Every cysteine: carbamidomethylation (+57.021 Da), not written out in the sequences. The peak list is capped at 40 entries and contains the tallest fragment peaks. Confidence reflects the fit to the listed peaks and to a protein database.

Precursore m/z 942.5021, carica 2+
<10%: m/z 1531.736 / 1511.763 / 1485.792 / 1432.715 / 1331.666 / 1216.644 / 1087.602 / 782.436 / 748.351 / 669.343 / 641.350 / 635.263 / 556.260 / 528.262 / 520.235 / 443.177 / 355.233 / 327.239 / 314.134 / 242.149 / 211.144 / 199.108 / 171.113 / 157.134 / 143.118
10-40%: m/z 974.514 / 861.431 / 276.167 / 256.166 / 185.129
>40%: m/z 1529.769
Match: LAAVPTDELLLLDEDTR
Conf.: 99%
Modifications: none | Elemental formula: C82H138N20O30 | Mass error: +0.5 ppm | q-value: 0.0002 | Protein match: Protein hu-li tai shao isoform X1 (LOC113496708, A0A7E5VTZ6) | Residues: 304-320 | Precursor neutral mass: 1882.990 Da | Residues the ladder does not order: L1-A2, E14-D15, T16-R17
Peak annotations: 143.118 [internal AV-CO], 157.134 [a2], 171.113 [internal AV], 185.129 [b2], 199.108 [internal PT], 242.149 [internal AAV], 256.166 [b3], 276.167 [y2], 314.134 [internal PTD], 327.239 [a4], 355.233 [b4], 443.177 [internal PTDE], 520.235 [y4], 556.260 [internal PTDEL], 635.263 [y5], 669.343 [internal PTDELL], 748.351 [y6], 861.431 [y7], 974.514 [y8], 1087.602 [y9], 1216.644 [y10], 1331.666 [y11], 1432.715 [y12], 1511.763 [y13-H2O], 1529.769 [y13]

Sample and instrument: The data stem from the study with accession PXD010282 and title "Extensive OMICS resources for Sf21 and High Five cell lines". Organisms in this study: Spodoptera frugiperda and Trichoplusia ni. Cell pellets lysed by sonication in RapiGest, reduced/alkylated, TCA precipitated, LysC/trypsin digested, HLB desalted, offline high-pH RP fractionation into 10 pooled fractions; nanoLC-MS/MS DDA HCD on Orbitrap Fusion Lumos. Experimental condition: strain: High Five; material: cells; extract: tryptic peptides, high pH reversed-phase prefractionated; method: MaxQuant Andromeda peak list, HCD FTMS. Proteins were digested with trypsin. Fragment m/z values are singly charged equivalents where a charge could be assigned, and as recorded otherwise.